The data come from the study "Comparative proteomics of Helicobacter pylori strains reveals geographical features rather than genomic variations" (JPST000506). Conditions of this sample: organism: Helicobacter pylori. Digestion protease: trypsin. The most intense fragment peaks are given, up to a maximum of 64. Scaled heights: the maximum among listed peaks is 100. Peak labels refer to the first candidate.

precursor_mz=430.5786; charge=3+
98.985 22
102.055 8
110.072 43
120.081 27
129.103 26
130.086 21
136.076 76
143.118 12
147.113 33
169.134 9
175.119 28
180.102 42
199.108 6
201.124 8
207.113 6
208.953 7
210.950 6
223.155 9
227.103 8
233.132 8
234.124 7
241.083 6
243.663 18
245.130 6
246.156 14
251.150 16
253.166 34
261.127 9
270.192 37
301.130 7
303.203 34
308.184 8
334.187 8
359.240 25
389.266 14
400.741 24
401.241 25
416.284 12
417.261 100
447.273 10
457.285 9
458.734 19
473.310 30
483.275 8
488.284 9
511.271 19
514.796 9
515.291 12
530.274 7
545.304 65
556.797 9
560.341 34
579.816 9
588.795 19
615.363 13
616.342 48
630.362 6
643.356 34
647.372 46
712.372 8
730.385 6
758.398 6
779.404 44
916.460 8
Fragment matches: y1 (147.113), y3 (303.203), y4 (416.284), y5 (473.310), y6 (560.341), y7 (647.372), b2 (270.192), b3 (417.261), b5 (643.356), b6 (730.385), y1-H2O (129.103), y1-NH3 (130.086), y8-H2O (758.398), y11-H2O(2+) (579.816), b2-NH3 (253.166), b6-H2O (712.372), a3 (389.266), a5 (615.363), internal RFPE (530.274), E immonium (102.055), F immonium (120.081)
Matches:
#1 IRFPESSGIGVK (prob. 50%)
#2 IRFPESSGVGIK (prob. 45%)
Different peptides fit this precursor.